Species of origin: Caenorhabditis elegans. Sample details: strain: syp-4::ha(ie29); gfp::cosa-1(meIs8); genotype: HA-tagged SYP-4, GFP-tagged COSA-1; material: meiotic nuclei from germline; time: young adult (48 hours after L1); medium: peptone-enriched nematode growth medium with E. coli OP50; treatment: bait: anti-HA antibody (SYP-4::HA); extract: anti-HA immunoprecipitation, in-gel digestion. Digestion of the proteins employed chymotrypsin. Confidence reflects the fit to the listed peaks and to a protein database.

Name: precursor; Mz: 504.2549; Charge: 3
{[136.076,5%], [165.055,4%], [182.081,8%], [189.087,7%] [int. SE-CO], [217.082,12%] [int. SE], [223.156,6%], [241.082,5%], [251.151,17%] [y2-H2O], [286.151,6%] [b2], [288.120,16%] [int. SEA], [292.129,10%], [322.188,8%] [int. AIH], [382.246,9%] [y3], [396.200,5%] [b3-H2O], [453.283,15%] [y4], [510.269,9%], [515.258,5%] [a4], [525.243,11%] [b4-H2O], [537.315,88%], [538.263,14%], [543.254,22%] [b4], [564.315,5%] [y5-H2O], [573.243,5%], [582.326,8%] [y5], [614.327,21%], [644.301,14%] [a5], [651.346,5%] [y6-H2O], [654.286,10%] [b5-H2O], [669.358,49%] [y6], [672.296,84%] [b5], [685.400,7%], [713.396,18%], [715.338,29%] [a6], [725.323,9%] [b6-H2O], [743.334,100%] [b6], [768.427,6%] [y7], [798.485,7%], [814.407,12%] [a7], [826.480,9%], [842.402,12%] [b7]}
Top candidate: ERQEEAVSEAIHL
Confidence: 0.99
Mods: none; Formula: C63H103N19O24; Theoretical neutral mass: 1509.7423 Da; Error: +0.4 ppm; Backbone bonds with an ion: 8 of 12; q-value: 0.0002; From protein: Lamin-1 (lmn-1, Q21443); Protein positions: 290-302; Neutral mass: 1509.743 Da; Specificity: one end was not made by the enzyme; Order taken from the database: E1-R2, Q3-E4, I11-L13